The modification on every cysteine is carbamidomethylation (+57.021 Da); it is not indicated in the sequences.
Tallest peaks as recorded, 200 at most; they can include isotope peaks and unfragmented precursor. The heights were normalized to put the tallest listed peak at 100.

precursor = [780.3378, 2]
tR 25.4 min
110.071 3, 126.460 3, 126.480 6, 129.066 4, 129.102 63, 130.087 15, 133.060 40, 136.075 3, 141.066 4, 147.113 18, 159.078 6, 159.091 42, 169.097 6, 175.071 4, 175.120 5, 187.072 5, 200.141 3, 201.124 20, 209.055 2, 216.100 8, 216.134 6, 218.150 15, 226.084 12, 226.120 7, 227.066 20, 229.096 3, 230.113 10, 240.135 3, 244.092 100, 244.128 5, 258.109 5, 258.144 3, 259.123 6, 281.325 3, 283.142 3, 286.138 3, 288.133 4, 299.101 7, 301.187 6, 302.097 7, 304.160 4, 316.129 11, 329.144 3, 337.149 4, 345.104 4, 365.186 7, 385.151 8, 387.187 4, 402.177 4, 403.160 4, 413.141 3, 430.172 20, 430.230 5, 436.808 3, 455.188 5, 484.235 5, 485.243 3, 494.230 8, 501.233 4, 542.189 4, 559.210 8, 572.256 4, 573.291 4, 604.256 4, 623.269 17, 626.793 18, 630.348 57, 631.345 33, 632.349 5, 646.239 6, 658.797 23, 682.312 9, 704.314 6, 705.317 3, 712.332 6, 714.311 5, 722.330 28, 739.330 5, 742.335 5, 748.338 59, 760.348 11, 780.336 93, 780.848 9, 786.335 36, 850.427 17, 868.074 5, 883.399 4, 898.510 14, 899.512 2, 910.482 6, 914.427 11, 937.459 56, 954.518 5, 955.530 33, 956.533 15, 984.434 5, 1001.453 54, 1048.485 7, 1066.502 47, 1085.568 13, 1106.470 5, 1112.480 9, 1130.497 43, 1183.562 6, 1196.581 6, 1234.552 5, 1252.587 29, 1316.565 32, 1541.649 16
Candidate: DQWESKYEEM(+15.99)AK (secure)
Mods: oxidation on M10
Elemental formula: C67H98N16O25S
Calculated monoisotopic mass: 1558.6610 Da
Mass error: +0.0 ppm
Explained intensity: 67%
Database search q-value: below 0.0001
Protein: Tropomyosin (SMACR_07536, A0A8S9A0W7)
Location: 131-142
Taxon: Sordaria macrospora
Observed mass: 1558.661 Da
Order not shown by the fragments: D1-Q2
Identified fragments:
ion	m/z
y1	147.113
y2	218.150
y3	365.186
y4	494.230
y5	623.269
y6	786.335
y7	914.427
y8	1001.453
y8^2	501.233
y9	1130.497
y10	1316.565
y10^2	658.797
b2	244.092
b3	430.172
b4	559.210
b5	646.239
y1-H2O	129.102
y1-NH3	130.087
y2-H2O	200.141
y2-NH3	201.124
y3-CH4SO	301.187
y4-CH4SO	430.230
y6-CH4SO	722.330
y6-NH3^2	385.151
y7-CH4SO	850.427
y8-CH4SO	937.459
y8-NH3	984.434
y9-CH4SO	1066.502
y9-H2O	1112.480
y10-CH4SO	1252.587
y10-CH4SO^2	626.793
y11-NH3^2	714.311
b2-H2O	226.084
b2-NH3	227.066
b3-NH3	413.141
b4-NH3	542.189
a2	216.100
a3	402.177
parent-CH4SO^2	748.338
parent^2	780.336
internal-SK	216.134
internal-WE-CO	288.133
internal-WE	316.129
internal-WES	403.160
immonium Y	136.075
immonium W	159.091

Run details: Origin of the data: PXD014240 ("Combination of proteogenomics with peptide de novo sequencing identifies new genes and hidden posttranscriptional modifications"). Organism(s): Sordaria macrospora. The sample: strain: R19027 (wild type); genotype: wild type; genome: PRJNA391581; material: mycelium; time: 7 days; medium: BMM liquid medium; method: trypsin digestion, pH 8. Peptides were generated by digestion with trypsin.